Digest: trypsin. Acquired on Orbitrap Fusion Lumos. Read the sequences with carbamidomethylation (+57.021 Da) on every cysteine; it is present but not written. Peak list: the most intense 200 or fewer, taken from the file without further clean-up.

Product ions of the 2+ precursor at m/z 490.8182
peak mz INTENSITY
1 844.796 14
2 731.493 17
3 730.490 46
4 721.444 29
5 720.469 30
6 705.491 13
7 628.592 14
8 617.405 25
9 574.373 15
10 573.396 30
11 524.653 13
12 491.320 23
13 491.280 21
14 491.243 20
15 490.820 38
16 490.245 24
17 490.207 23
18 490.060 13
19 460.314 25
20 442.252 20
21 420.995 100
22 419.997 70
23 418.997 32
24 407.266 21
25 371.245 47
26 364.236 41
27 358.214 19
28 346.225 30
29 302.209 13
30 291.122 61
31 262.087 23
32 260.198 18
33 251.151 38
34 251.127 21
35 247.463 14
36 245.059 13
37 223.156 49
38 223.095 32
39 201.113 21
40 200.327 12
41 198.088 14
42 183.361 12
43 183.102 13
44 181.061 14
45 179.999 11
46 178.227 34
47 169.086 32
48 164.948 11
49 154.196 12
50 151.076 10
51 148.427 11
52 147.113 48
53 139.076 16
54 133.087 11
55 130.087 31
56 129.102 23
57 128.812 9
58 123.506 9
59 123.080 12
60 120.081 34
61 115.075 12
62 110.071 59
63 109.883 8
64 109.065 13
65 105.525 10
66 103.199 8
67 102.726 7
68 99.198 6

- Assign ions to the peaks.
  147.113 y1 +K, 260.198 y2 +L, 407.266 y3 +F, 617.405 y5 +PI, 730.490 y6 +I, 251.151 b2 +HI, 364.236 b3 +I, 574.373 b5 +PI, 721.444 b6 +F, 129.102 y1-H2O, 130.087 y1-NH3, 346.225 b3-H2O, 223.156 a2, 490.820 prec++, 358.214 int(PIF), 110.071 immonium H, 120.081 immonium F, 491.320 prec++ 13C, 731.493 y6 13C

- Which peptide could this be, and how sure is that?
  HIIPIFLK
Probability: 99%

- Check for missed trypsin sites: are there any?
  Missed sites: 0.

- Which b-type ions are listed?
  b2, b3, b5 and b6.